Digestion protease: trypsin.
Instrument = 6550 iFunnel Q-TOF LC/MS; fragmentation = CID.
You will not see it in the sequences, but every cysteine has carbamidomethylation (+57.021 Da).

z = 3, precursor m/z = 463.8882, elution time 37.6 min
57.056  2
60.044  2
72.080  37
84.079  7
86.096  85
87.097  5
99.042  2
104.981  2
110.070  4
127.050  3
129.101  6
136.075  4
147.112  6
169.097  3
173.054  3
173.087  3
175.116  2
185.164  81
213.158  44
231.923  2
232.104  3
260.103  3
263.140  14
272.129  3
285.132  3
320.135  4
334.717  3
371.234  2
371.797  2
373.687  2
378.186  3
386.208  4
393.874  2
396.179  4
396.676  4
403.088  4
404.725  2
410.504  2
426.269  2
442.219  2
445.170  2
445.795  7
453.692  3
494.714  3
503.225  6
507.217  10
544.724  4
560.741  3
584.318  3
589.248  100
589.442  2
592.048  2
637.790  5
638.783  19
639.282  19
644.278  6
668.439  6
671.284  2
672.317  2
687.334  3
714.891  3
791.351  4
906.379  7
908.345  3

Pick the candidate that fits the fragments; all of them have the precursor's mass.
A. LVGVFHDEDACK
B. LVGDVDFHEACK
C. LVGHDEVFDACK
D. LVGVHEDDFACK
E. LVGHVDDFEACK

The answer is B, LVGDVDFHEACK.

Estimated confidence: high
Labelled peaks: 589.248 = y10 2+, 86.096 = L/I immonium, 185.164 = a2, 213.158 = b2, 72.080 = V immonium, 639.282 = y11 2+ isotope, 638.783 = y11 2+, 507.217 = y4, 906.379 = y7, 644.278 = y5, 147.112 = y1, 503.225 = y8 2+, 129.101 = y1-H2O, 87.097 = L/I immonium isotope, 791.351 = y6, 396.179 = y6 2+, 110.070 = H immonium, 285.132 = int FH, 453.692 = y7 2+, 494.714 = y8-NH3 2+, 378.186 = y3, 173.054 = int GD, 560.741 = y9 2+, 445.170 = y7-NH3 2+, 442.219 = b8 2+